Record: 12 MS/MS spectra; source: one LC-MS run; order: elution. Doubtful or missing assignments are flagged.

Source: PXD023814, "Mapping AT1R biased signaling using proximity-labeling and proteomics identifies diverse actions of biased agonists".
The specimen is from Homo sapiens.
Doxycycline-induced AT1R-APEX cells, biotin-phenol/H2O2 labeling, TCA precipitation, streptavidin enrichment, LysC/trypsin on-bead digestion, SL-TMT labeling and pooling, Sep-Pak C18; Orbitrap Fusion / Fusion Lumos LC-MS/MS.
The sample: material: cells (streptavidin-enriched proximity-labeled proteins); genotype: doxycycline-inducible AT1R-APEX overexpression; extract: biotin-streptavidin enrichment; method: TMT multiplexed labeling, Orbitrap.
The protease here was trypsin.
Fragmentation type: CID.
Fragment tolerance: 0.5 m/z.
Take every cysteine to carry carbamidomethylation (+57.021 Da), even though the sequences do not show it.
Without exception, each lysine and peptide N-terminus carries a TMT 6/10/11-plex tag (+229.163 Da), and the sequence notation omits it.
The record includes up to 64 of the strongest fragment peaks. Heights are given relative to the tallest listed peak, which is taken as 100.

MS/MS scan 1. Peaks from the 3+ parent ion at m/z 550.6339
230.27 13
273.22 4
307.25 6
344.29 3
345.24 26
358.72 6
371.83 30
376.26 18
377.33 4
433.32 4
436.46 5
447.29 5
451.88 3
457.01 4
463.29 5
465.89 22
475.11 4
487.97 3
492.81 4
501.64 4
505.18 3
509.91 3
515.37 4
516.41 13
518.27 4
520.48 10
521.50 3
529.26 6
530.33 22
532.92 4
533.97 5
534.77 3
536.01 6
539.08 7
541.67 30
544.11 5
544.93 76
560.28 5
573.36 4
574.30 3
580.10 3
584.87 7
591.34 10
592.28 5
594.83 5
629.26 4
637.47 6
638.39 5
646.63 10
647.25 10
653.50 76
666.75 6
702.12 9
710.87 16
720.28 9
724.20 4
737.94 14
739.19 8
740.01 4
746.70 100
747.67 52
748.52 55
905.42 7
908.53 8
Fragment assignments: 345.24 = b1 | 376.26 = y1 | 377.33 = y1 iso1 | 463.29 = y2 | 465.89 = b6²⁺ | 492.81 = y6²⁺ | 530.33 = b7²⁺ | 544.93 = p-H2O³⁺ | 573.36 = y3-H2O | 584.87 = y8²⁺ | 591.34 = y3 | 592.28 = y3 iso1 | 653.50 = y9²⁺ | 720.28 = y4
Candidates, best first:
#1 DHALLEEQSK with a sodium ion in place of a proton (+21.982 Da); the site is not settled (confidence 90%)
Neutral mass: 1648.880 Da

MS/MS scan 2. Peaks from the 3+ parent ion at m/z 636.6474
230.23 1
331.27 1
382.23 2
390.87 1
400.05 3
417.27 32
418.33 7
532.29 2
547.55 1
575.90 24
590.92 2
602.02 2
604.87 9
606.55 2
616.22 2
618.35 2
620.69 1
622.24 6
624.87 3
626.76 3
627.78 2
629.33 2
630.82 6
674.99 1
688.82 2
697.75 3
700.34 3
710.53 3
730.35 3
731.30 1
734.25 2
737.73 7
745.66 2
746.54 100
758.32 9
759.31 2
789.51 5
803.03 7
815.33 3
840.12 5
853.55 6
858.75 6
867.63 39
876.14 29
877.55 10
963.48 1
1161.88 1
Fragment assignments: no assignments
Candidates, best first: not identified
Neutral mass: 1906.920 Da

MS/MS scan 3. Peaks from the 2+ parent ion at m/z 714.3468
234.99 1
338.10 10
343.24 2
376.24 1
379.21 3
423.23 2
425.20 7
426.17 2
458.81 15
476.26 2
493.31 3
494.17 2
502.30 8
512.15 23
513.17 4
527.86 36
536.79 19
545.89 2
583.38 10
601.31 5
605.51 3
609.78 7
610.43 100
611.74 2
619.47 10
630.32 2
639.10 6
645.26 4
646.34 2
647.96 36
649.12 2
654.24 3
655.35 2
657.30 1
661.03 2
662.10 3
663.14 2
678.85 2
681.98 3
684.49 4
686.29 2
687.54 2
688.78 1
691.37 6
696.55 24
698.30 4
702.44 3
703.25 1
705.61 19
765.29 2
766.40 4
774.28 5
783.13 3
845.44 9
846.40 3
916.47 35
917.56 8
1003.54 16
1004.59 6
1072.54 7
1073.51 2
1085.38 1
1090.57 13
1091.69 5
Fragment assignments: 338.10 = y3 | 343.24 = b1 | 425.20 = y4 | 426.17 = y4 iso1 | 512.15 = y5 | 513.17 = y5 iso1 | 583.38 = y6 | 645.26 = b4 | 646.34 = b4 iso1 | 654.24 = y7 | 705.61 = p-H2O²⁺ | 765.29 = y8-H2O | 774.28 = b5 | 845.44 = b6 | 846.40 = b6 iso1 | 916.47 = b7 | 917.56 = b7 iso1 | 1003.54 = b8 | 1004.59 = b8 iso1 | 1072.54 = b9-H2O | 1090.57 = b9 | 1091.69 = b9 iso1
Candidates, best first:
#1 LSSQEAASSFGD (confidence 99%)
Chemical formula: C57[13C]4H95N14[15N]O24
Neutral mass: 1426.679 Da

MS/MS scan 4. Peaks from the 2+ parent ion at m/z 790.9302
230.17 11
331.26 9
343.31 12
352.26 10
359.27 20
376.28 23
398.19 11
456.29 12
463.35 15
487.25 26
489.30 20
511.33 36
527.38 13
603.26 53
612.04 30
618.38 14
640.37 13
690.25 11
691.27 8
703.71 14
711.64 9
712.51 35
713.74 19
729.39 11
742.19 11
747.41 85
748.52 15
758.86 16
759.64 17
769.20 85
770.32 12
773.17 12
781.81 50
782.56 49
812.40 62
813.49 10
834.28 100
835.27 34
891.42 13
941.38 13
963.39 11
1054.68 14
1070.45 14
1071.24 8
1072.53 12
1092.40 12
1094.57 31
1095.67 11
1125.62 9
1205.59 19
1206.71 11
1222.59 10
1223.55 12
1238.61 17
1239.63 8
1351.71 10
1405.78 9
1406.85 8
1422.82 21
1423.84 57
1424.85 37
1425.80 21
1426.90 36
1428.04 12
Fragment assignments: 331.26 = a1 | 359.27 = b1 or y1-NH3 | 376.28 = y1 | 487.25 = b2 | 489.30 = y2 | 612.04 = y8²⁺ | 618.38 = y3 | 729.39 = y4-H2O | 747.41 = y4 | 748.52 = y4 iso1 | 781.81 = p-H2O²⁺ | 834.28 = b5 | 835.27 = b5 iso1 | 963.39 = b6 | 1092.40 = b7 | 1094.57 = y7 | 1095.67 = y7 iso1 | 1205.59 = b8 | 1206.71 = b8 iso1 | 1222.59 = y8
Candidates, best first:
#1 EQPLDEELK and a sodium ion in place of a proton (+21.982 Da), position not fixed by the fragments (confidence 90%)
Neutral mass: 1579.846 Da

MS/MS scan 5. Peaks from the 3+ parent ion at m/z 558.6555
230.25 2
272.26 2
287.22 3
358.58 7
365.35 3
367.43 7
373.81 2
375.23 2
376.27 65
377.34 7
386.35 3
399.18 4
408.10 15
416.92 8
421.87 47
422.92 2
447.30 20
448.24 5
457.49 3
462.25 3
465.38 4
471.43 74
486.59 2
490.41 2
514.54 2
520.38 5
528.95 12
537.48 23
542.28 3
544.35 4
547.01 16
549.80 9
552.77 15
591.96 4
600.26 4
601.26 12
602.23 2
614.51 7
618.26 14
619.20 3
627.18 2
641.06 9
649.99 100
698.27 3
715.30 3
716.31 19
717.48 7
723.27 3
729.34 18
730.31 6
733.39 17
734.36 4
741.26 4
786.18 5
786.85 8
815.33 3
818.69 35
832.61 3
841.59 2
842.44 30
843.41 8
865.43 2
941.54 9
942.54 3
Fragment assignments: 376.27 = y1 | 377.34 = y1 iso1 | 416.92 = y6²⁺ | 421.87 = b6²⁺ | 447.30 = y2 | 448.24 = y2 iso1 | 471.43 = b7²⁺ | 528.95 = b8²⁺ or y8-H2O²⁺ | 544.35 = y3-NH3 | 552.77 = p-H2O³⁺ | 601.26 = y4-NH3 | 618.26 = y4 | 619.20 = y4 iso1 | 641.06 = b11-H2O²⁺ | 649.99 = b11²⁺ | 716.31 = y5-NH3 | 717.48 = y5-NH3 iso1 | 729.34 = b5 | 730.31 = b5 iso1 | 733.39 = y5 | 734.36 = y5 iso1 | 842.44 = b6 | 843.41 = b6 iso1 | 941.54 = b7 | 942.54 = b7 iso1
Candidates, best first:
#1 IGAEEIVDGNAK (confidence 99%)
Chemical formula: C67[13C]8H126N16[15N]2O24
Neutral mass: 1672.945 Da

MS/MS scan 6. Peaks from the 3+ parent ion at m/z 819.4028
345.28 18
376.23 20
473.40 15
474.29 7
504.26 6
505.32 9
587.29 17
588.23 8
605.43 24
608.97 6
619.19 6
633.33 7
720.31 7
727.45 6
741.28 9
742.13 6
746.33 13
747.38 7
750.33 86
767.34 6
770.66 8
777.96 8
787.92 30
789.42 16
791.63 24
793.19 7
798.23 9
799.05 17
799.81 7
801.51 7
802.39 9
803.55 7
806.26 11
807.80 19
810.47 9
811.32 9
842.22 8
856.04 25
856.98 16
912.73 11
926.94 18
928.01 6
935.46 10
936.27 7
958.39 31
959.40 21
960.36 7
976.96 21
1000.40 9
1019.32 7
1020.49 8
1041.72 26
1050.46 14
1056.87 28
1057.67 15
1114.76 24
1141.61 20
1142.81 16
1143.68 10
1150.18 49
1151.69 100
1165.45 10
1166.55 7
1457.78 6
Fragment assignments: 345.28 = b1 | 376.23 = y1 | 505.32 = y2 | 587.29 = b3 | 588.23 = b3 iso1 | 605.43 = y8²⁺ | 633.33 = y3 | 746.33 = y4 | 747.38 = y4 iso1 | 750.33 = y10²⁺ | 807.80 = y11²⁺ | 856.04 = b12²⁺ | 912.73 = b13²⁺ | 935.46 = y13²⁺ | 958.39 = b6 | 959.40 = b6 iso1 | 1000.40 = y14²⁺ | 1056.87 = y15²⁺
Candidates, best first:
#1 DLEQQDCEIAQEIQEK plus a sodium ion in place of a proton (+21.982 Da), site not determined (confidence 90%)
Neutral mass: 2455.187 Da

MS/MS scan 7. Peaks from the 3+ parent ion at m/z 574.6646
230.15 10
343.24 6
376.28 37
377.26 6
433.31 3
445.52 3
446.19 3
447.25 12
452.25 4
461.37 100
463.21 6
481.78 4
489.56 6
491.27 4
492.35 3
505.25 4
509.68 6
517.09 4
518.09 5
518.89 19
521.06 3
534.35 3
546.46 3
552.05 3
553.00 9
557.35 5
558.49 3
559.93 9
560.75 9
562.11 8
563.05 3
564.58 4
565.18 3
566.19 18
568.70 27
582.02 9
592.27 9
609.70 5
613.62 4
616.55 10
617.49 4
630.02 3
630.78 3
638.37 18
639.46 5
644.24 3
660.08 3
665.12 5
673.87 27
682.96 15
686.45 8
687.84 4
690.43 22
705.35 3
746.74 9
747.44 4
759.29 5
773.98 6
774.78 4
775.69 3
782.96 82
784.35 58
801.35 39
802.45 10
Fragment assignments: no assignments
Candidates, best first: no peptide assigned
Neutral mass: 1720.972 Da

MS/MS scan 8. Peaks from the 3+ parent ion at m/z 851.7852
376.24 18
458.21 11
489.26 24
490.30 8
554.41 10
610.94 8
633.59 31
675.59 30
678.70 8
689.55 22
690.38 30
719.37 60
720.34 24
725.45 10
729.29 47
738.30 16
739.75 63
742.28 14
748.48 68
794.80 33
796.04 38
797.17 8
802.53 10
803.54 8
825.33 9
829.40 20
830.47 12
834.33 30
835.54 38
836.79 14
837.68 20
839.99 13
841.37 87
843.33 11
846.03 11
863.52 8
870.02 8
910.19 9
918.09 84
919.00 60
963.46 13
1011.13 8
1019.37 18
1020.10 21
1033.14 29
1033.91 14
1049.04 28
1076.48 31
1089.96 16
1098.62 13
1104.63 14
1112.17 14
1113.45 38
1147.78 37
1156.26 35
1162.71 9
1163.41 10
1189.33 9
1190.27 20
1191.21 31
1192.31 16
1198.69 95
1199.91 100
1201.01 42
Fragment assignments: no assignments
Candidates, best first: unknown
Neutral mass: 2552.334 Da

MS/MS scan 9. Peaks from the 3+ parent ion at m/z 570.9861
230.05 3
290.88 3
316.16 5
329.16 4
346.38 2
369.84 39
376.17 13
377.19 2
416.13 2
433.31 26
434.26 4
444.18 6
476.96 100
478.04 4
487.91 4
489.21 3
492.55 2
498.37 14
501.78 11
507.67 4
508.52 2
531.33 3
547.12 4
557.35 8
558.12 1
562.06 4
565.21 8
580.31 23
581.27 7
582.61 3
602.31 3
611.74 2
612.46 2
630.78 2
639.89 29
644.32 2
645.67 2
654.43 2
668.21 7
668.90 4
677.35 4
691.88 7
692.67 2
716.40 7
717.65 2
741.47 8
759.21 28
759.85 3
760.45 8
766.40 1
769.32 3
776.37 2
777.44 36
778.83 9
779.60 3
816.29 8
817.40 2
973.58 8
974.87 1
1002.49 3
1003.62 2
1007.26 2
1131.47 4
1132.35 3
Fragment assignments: 329.16 = b1 | 376.17 = y1 | 377.19 = y1 iso1 | 476.96 = y6²⁺ | 498.37 = b7²⁺ | 547.12 = b3 | 565.21 = p-H2O³⁺ | 611.74 = b9²⁺ | 644.32 = b4 | 668.21 = b10²⁺ | 691.88 = y10²⁺ | 716.40 = y4 | 759.21 = b5
Candidates, best first:
#1 VSMPDVDLNLK, carrying a sodium ion in place of a proton (+21.982 Da) at an undetermined site (confidence 90%)
Neutral mass: 1709.936 Da

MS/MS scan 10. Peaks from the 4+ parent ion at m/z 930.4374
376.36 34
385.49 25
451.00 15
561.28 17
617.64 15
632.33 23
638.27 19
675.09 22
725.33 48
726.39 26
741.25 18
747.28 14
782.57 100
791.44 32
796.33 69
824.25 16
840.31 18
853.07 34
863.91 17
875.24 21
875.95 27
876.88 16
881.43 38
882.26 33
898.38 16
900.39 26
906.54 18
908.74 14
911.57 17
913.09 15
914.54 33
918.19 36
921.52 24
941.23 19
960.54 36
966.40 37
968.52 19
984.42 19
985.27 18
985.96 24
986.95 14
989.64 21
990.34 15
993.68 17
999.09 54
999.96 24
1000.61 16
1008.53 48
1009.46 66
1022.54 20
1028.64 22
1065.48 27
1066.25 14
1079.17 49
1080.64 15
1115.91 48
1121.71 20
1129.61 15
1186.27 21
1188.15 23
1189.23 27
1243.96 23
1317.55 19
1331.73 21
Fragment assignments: 376.36 = y1 | 385.49 = b5²⁺ | 451.00 = b6²⁺ | 561.28 = b3 | 632.33 = b4 | 638.27 = y3 | 675.09 = b9²⁺ or b15-H2O³⁺ | 725.33 = y4 | 726.39 = y4 iso1 | 782.57 = y12²⁺ | 796.33 = b11²⁺ | 824.25 = y5 | 875.24 = y14²⁺ or b20³⁺ | 881.43 = y6 | 900.39 = b6 | 968.52 = y7 | 985.96 = b14²⁺ | 999.09 = b24³⁺ | 1008.53 = y16²⁺ | 1065.48 = y17²⁺ | 1186.27 = y19²⁺ | 1243.96 = y20²⁺ | 1317.55 = y21²⁺
Candidates, best first:
#1 MTVAHMWFDNQIHEADTTENQSGVSFDK with a sodium ion in place of a proton (+21.982 Da); the site is not settled (confidence 90%)
Neutral mass: 3717.720 Da

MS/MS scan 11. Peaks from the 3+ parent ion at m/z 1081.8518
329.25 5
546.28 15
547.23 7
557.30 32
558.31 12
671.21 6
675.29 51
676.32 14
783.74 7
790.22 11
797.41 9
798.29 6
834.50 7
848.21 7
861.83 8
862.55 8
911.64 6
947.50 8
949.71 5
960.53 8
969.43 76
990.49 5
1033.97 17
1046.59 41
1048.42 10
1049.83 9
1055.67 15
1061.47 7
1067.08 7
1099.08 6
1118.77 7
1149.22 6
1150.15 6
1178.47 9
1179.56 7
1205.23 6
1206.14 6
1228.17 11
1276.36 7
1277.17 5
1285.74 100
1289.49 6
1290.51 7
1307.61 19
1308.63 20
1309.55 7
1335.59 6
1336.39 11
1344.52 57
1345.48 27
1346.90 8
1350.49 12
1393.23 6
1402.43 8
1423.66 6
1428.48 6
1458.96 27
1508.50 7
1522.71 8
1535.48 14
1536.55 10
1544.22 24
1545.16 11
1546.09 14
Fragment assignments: 329.25 = b1 | 546.28 = y5 | 547.23 = y5 iso1 | 557.30 = b3 | 558.31 = b3 iso1 | 671.21 = b4 | 675.29 = y6 | 676.32 = y6 iso1 | 790.22 = y7 | 797.41 = b12²⁺ | 834.50 = b5 | 861.83 = b13²⁺ | 911.64 = b14²⁺ | 947.50 = b6 | 949.71 = y17²⁺ | 969.43 = b15²⁺ | 990.49 = y9 | 1033.97 = b16²⁺ | 1048.42 = b7 | 1149.22 = y21²⁺ | 1178.47 = y11 | 1179.56 = y11 iso1 | 1289.49 = y12-H2O | 1290.51 = y12-NH3 | 1307.61 = y12 | 1344.52 = y24²⁺ | 1535.48 = b26²⁺
Candidates, best first:
#1 VLDNYLTSPLPEEVDETSAEDEGVSQR, carrying a sodium ion in place of a proton (+21.982 Da) at an undetermined site (confidence 90%)
Neutral mass: 3242.534 Da

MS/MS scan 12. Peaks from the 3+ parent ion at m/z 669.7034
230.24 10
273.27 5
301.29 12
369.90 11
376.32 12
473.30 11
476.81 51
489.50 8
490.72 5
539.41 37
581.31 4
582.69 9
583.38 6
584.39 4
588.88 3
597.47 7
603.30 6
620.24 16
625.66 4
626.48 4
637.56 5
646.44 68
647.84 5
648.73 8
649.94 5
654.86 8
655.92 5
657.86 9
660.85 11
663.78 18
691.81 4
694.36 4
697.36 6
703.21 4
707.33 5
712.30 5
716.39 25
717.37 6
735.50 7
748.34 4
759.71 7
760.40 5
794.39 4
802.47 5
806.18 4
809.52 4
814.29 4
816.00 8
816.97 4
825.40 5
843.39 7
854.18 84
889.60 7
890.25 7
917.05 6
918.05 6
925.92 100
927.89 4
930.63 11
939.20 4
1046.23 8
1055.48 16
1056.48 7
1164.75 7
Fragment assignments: 273.27 = a1 | 301.29 = b1 | 376.32 = y1 | 476.81 = y6²⁺ | 489.50 = y2 | 582.69 = y8²⁺ | 603.30 = y3 | 646.44 = b10²⁺ | 648.73 = y9²⁺ | 663.78 = p-H2O³⁺ | 691.81 = y10²⁺ | 716.39 = y4 | 717.37 = y4 iso1 | 748.34 = y11²⁺ | 825.40 = b6-H2O | 843.39 = b6 | 854.18 = y13²⁺ | 1055.48 = b8 | 1056.48 = b8 iso1 | 1164.75 = y8
Candidates, best first:
#1 APNISMPDVDLNLK and a sodium ion in place of a proton (+21.982 Da), position not fixed by the fragments (confidence 90%)
Neutral mass: 2006.088 Da